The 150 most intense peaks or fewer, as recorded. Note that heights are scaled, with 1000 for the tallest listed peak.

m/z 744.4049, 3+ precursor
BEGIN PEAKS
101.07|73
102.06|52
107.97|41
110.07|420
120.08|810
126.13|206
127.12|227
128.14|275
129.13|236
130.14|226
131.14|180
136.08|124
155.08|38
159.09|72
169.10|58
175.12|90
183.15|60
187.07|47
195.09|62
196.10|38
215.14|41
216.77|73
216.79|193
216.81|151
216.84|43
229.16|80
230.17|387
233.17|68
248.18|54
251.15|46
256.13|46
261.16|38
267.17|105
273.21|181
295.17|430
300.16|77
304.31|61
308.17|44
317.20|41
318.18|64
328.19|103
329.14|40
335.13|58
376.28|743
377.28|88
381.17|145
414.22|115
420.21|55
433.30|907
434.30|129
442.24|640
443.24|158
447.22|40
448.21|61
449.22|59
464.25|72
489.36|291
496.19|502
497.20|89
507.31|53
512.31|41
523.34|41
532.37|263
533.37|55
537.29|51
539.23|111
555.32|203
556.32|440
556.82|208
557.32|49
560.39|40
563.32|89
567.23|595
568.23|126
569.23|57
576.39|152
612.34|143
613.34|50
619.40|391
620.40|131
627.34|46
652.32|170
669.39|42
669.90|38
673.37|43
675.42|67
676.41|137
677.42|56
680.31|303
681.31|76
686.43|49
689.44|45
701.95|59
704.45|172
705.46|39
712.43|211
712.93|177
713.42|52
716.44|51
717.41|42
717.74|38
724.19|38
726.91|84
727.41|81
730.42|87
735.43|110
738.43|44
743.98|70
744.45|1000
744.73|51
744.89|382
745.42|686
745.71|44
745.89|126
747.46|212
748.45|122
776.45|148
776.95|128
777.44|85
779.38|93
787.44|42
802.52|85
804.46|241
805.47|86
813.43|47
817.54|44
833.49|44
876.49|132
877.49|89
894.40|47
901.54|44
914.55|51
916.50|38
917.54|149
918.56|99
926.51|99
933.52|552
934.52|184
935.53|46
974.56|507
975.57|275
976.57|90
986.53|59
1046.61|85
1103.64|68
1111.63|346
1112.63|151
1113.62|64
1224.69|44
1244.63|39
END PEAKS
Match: [TMT6plex]-C[Trioxidation]DAIVDLIHGIQIVSTTR
Posterior probability: 0.90
Modified residues: a TMT 6/10/11-plex tag on the N-terminus and trioxidation on C1; Monoisotopic mass: 2230.1830 Da; Error: +4.4 ppm; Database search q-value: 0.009; Organism: Rattus norvegicus
Identified fragments:
  101.07 immonium Q
  110.07 immonium H
  126.13 reporter ion
  127.12 reporter ion
  128.14 reporter ion
  129.13 reporter ion
  130.14 reporter ion
  131.14 reporter ion
  175.12 y1
  230.17 intact tag
  300.16 DAI internal
  308.17 IHG internal
  328.19 IVD internal
  381.17 b1
  447.22 y4-NH3
  464.25 y4
  496.19 b2
  497.20 b2+i
  539.23 a3
  556.32 y10^2
  556.82 y10^2+i
  557.32 y10^2+2i
  563.32 y5
  567.23 b3
  568.23 b3+i
  569.23 b3+2i
  652.32 a4
  669.39 y12^2
  669.90 y12^2+i
  676.41 y6
  677.42 y6+i
  680.31 b4
  681.31 b4+i
  726.91 y13^2
  776.45 y14^2
  776.95 y14^2+i
  779.38 b5
  787.44 y7-NH3
  804.46 y7
  894.40 b6
  917.54 y8
  974.56 y9
  975.57 y9+i
  976.57 y9+2i
  1111.63 y10
  1112.63 y10+i
  1113.62 y10+2i
  1224.69 y11

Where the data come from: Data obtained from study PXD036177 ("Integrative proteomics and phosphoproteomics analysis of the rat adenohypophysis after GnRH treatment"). The analysed material came from Rattus norvegicus. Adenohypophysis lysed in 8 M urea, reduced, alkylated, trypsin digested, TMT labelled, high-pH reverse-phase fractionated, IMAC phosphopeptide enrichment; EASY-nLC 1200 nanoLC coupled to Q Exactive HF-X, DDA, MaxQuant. Recorded for this sample: material: adenohypophysis; multiplexed conditions: negative control and GnRH (gonadorelin) treated. The peptides result from digestion with trypsin. Method used for fragmentation: HCD.